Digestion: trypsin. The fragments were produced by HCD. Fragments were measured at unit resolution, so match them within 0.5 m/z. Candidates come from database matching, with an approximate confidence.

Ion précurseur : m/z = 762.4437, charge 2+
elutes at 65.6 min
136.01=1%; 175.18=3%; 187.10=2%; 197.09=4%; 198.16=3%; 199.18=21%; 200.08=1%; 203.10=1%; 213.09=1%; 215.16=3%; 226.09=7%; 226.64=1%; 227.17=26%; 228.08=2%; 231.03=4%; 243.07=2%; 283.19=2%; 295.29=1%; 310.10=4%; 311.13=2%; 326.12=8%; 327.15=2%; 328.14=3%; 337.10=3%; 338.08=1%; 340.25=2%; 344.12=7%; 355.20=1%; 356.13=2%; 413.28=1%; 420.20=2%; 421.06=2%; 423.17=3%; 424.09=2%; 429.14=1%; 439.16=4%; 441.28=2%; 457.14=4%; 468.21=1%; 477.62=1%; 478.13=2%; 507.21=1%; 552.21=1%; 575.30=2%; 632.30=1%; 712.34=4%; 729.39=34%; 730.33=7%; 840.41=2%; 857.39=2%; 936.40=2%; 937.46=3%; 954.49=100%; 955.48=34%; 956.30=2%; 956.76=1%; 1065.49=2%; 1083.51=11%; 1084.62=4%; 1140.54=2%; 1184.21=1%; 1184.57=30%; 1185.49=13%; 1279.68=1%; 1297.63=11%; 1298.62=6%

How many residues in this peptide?
14 residues long.

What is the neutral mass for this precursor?
A neutral mass of 1522.873 Da follows from (m/z − 1.00728) × 2.

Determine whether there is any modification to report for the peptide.
Modifications to report: none.

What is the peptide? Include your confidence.
LLITEPQPGSLLSR, 99%

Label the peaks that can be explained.
175.18 y1; 199.18 a2; 227.17 b2; 423.17 b4-H2O; 441.28 b4; 575.30 y5; 632.30 y6; 712.34 y7-NH3; 729.39 y7; 730.33 y7 isotope; 936.40 y9-H2O; 937.46 y9-NH3; 954.49 y9; 955.48 y9 isotope; 1065.49 y10-H2O; 1083.51 y10; 1084.62 y10 isotope; 1184.57 y11; 1185.49 y11 isotope; 1297.63 y12; 1298.62 y12 isotope

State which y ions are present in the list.
y1, y5, y6, y7, y9, y10, y11 and y12.

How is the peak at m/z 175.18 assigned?
You are looking at y1 at m/z 175.18, which corresponds to the last residue (R), charge 1+.